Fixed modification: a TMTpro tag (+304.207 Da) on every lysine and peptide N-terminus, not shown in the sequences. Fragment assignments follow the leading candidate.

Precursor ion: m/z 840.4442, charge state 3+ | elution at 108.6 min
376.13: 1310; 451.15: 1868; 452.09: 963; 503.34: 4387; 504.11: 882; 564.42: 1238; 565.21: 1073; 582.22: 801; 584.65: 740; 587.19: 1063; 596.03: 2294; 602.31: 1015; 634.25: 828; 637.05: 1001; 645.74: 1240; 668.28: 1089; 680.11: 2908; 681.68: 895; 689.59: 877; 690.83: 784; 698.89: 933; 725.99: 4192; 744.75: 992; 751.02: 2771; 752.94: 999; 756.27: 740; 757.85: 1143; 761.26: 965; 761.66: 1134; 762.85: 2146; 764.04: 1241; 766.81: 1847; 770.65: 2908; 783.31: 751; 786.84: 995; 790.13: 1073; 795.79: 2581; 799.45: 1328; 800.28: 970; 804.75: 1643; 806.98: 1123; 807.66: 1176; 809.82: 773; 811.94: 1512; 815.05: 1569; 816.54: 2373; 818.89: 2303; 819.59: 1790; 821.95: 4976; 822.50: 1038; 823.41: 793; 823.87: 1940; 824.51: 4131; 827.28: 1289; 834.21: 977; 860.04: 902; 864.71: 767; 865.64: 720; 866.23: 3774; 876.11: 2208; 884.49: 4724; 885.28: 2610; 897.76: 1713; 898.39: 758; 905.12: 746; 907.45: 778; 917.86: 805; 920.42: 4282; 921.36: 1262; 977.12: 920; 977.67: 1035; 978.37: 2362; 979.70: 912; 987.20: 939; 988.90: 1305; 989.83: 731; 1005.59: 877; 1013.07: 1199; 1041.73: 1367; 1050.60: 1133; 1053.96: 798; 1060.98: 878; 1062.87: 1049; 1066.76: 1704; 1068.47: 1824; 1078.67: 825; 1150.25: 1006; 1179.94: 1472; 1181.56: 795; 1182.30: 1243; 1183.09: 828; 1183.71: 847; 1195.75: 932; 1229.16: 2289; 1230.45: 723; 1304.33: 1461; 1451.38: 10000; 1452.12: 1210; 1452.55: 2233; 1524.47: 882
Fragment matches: 451.15 [y1 +K], 680.11 [y3 +DN], 751.02 [y4 +A], 866.23 [y5 +D], 757.85 [y11 2+], 864.71 [y13 2+ +VD], 1050.60 [y16 2+ +RNT], 503.34 [b6 2+], 596.03 [b8 2+ +VS], 645.74 [b9 2+ +V], 770.65 [b11 2+ +SY], 827.28 [b12 2+ +L], 884.49 [b13 2+ +D], 920.42 [b14 2+ +A], 977.67 [b15 2+ +D], 987.20 [b6-H2O]
Proposed peptide: DRNTVDVSVSYLDADNK (high)
PTMs: only the fixed ones
Chemical formula: C95[13C]14H177N25[15N]4O38
Calculated monoisotopic mass: 2518.3160 Da
Mass error: -2.1 ppm
Explained intensity: 24%
Cleavages seen: 11 of 16
Protein: Gp18.4 (18.4, B6V2R0)
Location: 33-49
Species: Bacillus phage
Observed mass: 2518.311 Da
Stretches of unproven order: R2-T4, V5-D6, V7-S8, S10-Y11

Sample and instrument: The sample originates from Bacillus phage SPO1. The study asks which proteins in Bacillus phage SPO1-infected cell lysate bind the bacterial immune signal 3′3′-cGAMP, as part of discovering the anti-CBASS protein Acb4. Lysates were incubated with buffer, 3′3′-cGAMP or 3′3′-cGG, heated across a temperature gradient, and the soluble proteins were compared by TMT-multiplexed proteome integral solubility alteration (PISA) proteomics. Sample conditions: material: phage-infected cell lysate; extract: soluble protein after heat treatment (PISA); multiplexed conditions: buffer control, 3′3′-cGAMP 200 µM, 3′3′-cGG 200 µM; heat gradient 48–58 °C. For digestion, trypsin was used. Run on Orbitrap Eclipse, fragmented with CID. Fragments were measured at unit resolution, so match them within 0.5 m/z.